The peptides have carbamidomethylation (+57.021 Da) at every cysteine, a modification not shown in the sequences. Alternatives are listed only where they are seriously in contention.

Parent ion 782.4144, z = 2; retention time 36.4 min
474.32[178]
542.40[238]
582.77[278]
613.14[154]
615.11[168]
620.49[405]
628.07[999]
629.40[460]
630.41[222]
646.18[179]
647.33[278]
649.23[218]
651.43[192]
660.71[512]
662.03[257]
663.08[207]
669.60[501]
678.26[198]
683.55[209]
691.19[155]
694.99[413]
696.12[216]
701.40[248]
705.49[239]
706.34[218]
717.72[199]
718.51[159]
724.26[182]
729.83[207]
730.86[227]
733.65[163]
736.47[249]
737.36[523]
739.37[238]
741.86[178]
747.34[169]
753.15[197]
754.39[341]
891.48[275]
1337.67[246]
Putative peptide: LISGTSNSALSESVAK [90%]
PTMs: none; Elemental formula: C65H114N18O26; Monoisotopic mass: 1562.8152 Da; Error: -0.6 ppm; Observed mass: 1562.814 Da; Order taken from the database: S3-N7, S8-A9, S11-K16
Annotation:
474.32[178] [unknown]
542.40[238] [unknown]
582.77[278] [unknown]
613.14[154] [unknown]
615.11[168] [unknown]
620.49[405] [y6]
628.07[999] [unknown]
629.40[460] [unknown]
630.41[222] [unknown]
646.18[179] [unknown]
647.33[278] [unknown]
649.23[218] [unknown]
651.43[192] [unknown]
660.71[512] [unknown]
662.03[257] [unknown]
663.08[207] [unknown]
669.60[501] [y14++]
678.26[198] [unknown]
683.55[209] [unknown]
691.19[155] [unknown]
694.99[413] [unknown]
696.12[216] [unknown]
701.40[248] [unknown]
705.49[239] [unknown]
706.34[218] [unknown]
717.72[199] [unknown]
718.51[159] [unknown]
724.26[182] [unknown]
729.83[207] [unknown]
730.86[227] [unknown]
733.65[163] [y7]
736.47[249] [unknown]
737.36[523] [unknown]
739.37[238] [unknown]
741.86[178] [unknown]
747.34[169] [unknown]
753.15[197] [unknown]
754.39[341] [unknown]
891.48[275] [y9]
1337.67[246] [y14]

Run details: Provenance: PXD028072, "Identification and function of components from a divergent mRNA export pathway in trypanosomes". The biological material was derived from Trypanosoma cruzi Dm28c. Affinity-purified proteins were run into 4–12% NuPAGE gel, silver-stained, excised and digested in-gel with trypsin; peptides were analysed by nano LC-MS/MS on C18 with an Orbitrap (data-dependent CID). Recorded for this sample: strain: Dm28c; genotype: wild type. The peptides come from proteins digested with trypsin. Mass spectrometer: LTQ Orbitrap XL ETD. Low-resolution MS/MS; allow 0.5 m/z on fragment masses.